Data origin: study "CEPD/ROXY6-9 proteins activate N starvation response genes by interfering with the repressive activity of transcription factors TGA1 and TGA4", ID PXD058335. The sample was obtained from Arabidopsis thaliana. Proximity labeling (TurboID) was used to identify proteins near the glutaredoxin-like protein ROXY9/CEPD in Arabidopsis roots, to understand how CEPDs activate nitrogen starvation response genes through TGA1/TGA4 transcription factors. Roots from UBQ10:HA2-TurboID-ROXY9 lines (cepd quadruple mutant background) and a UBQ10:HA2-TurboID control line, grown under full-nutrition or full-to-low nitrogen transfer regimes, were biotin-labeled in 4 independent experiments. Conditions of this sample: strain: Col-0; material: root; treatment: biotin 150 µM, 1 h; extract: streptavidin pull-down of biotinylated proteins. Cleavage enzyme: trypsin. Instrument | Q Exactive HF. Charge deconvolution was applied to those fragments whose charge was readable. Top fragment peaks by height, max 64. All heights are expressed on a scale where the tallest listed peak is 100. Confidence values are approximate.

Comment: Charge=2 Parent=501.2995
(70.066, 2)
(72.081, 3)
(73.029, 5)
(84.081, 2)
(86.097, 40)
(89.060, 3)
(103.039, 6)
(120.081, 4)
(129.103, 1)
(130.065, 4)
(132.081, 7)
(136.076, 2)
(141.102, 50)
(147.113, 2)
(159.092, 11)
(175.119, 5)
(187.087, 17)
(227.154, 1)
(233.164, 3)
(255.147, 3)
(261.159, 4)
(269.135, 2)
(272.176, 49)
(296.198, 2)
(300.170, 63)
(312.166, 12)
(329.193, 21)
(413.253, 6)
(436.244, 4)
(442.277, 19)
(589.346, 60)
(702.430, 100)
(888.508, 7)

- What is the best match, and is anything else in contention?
  LWLFLPGR
Conf.: very strong, 99%

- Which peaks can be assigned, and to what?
  702.430 y6, 300.170 b2, 589.346 y5, 272.176 a2, 86.097 immonium L/I, 329.193 y3, 442.277 y4, 312.166 y3-NH3, 159.092 immonium W, 888.508 y7, 413.253 b3, 175.119 y1, 436.244 y7-NH3++, 120.081 immonium F, 261.159 internal-LF, 233.164 internal-LF-CO, 70.066 immonium P

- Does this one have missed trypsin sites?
  Missed sites: 0.